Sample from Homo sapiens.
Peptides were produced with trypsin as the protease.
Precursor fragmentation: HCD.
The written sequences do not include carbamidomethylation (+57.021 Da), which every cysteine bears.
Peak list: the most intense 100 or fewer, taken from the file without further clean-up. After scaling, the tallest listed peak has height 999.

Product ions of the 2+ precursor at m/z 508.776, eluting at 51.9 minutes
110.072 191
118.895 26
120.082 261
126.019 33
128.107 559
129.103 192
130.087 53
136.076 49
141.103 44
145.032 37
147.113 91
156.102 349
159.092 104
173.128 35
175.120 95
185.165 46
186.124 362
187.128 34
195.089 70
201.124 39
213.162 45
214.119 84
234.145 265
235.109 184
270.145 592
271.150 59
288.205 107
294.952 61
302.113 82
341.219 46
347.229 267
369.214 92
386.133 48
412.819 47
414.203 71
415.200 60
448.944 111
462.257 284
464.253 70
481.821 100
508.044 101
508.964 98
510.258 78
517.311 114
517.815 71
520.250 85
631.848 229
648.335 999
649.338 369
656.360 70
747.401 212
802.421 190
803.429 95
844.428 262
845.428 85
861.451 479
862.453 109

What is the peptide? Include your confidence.
[+42.0106]-LNVWDLSK
How sure: very strong, 99%

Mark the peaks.
128.107 a1, 129.103 y1-H2O, 130.087 y1-NH3, 147.113 y1, 156.102 b1, 159.092 immonium W, 173.128 int LS-CO, 186.124 int NV-CO, 187.128 int NV-CO 13C, 201.124 int LS, 214.119 int NV, 234.145 y2, 270.145 b2, 271.150 b2 13C, 302.113 int WD, 341.219 a3, 347.229 y3, 369.214 b3, 415.200 int WDL, 462.257 y4, 648.335 y5, 649.338 y5 13C, 747.401 y6, 844.428 y7-NH3, 845.428 y7-NH3 13C, 861.451 y7, 862.453 y7 13C